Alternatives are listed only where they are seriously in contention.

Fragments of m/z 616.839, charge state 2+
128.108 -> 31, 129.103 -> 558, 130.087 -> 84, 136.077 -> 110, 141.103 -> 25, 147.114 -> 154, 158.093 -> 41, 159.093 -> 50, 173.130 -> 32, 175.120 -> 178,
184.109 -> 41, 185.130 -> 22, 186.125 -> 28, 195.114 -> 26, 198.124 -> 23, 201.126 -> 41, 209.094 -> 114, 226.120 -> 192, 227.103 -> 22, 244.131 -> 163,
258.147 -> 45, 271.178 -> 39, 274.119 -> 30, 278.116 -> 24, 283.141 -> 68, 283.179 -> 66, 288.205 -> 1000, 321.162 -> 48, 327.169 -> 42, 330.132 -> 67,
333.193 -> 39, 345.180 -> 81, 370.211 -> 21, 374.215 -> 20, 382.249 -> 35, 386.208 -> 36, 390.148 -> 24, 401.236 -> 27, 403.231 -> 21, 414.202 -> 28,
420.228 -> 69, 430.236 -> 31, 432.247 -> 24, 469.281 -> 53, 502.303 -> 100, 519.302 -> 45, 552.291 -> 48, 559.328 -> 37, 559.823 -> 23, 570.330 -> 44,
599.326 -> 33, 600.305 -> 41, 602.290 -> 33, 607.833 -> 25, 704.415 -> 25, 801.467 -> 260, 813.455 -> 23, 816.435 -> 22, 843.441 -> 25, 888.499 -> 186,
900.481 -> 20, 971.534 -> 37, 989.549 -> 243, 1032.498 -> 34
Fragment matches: y1 +K at 147.114, y2 +W at 333.193, y3 +S at 420.228, y4 +V at 519.302, y5 +K[+57.0215] at 704.415, y6 +P at 801.467, y6^2+ at 401.236, y7 +S at 888.499, y8 +T at 989.549, y9^2+ +K at 559.328, b2 +DK at 244.131, b3 +T at 345.180, b7 at 813.455, b8 +S at 900.481, y1-H2O at 129.103, y1-NH3 at 130.087, y8-H2O at 971.534, b2-H2O at 226.120, b2-NH3 at 227.103, b3-H2O at 327.169, b4-H2O at 414.202, p-H2O^2+ at 607.833, int(SPK[+57.0215]) at 370.211, int(PK[+57.0215]V) at 382.249, int(SPK[+57.0215]V) at 469.281, imm(W) at 159.093
Assignment: DKTSPK[+57.0215]VSWK
Probability: 90%
Runners-up: n/a
Mods: carbamidomethylation on K6; Calculated monoisotopic mass: 1231.6561 Da; Matched intensity: 49%; Bonds covered: 9 of 9; Measured neutral mass: 1231.663 Da; Stretches of unproven order: none

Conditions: The sample derives from Bombyx mori. Sample conditions: material: whole animal; time: egg, freshly laid (white); stage: egg. Proteolytic enzyme: trypsin. Peptides were fragmented with HCD and the spectra were recorded on Orbitrap Exploris 480.